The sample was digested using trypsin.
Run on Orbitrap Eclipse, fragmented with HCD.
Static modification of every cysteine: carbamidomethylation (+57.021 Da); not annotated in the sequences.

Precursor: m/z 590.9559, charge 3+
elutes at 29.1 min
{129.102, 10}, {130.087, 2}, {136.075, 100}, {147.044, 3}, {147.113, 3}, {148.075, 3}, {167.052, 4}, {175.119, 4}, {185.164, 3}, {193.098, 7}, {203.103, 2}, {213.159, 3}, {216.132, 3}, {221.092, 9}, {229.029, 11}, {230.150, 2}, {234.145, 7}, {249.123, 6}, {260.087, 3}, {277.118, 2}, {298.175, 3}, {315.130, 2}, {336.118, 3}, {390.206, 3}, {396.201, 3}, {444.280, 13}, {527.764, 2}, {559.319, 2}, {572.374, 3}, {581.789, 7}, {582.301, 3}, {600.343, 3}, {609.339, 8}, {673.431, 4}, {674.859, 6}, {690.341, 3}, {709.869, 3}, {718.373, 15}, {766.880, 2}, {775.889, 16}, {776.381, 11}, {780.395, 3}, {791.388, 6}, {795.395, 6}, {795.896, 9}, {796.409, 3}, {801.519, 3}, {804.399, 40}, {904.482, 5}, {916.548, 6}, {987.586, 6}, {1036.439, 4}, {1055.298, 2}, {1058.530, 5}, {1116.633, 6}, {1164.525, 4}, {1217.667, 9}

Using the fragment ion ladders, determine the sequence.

At charge 3+, a precursor m/z of 590.9559 gives a neutral mass of 1769.846 Da.

y ions read from the C-terminal end; the starting point is water plus a proton (19.018):
y1 147.113: +128.095 = K
y2 234.145: +87.032 = S
y4 444.280: +210.135 = a gap that could be L/I + P
y5 572.374: +128.094 = K
y6 673.431: +101.057 = T
y7 801.519: +128.088 = K
y8 916.548: +115.029 = D
y9 987.586: +71.038 = A
y10 1116.633: +129.047 = E
y11 1217.667: +101.034 = T
MH+ - last y ion: 553.19 = residues left unassigned

From a start of one proton (1.007), the b ions read from the N-terminal end:
b2 221.092: +220.085 = a gap that could be G + Y
b3 336.118: +115.026 = D

Across the two ladders, b 336.118 to the complement of y 1217.667: 218.08 = a gap that could be A + M(+15.99), or M + S

Partial sequence: [gap 220.085]D[gap 218.08]TEADKTK[gap 210.135]SK.

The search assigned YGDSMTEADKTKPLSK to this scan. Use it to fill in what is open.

YG accounts for the 220.085 gap (calc. 220.085).
SM accounts for the 218.08 gap (calc. 218.073).
PL accounts for the 210.135 gap (calc. 210.137).
The whole peptide comes to 1769.851 Da, against 1769.846 measured.

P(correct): 0.99
Interpreted peaks: 129.102 [y1-H2O], 130.087 [y1-NH3], 136.075 [imm Y], 147.113 [y1], 193.098 [a2], 216.132 [y2-H2O], 221.092 [b2], 230.150 [int(KT)], 234.145 [y2], 260.087 [int(GDS)], 298.175 [int(PLS)], 336.118 [b3], 444.280 [y4], 572.374 [y5], 600.343 [y11-H2O^2+], 609.339 [y11^2+], 673.431 [y6], 674.859 [y12^2+], 709.869 [y13-NH3^2+], 718.373 [y13^2+], 766.880 [y14-H2O^2+], 775.889 [y14^2+], 795.395 [y15-H2O^2+], 795.896 [y15-NH3^2+], 801.519 [y7], 804.399 [y15^2+], 916.548 [y8], 987.586 [y9], 1116.633 [y10], 1217.667 [y11]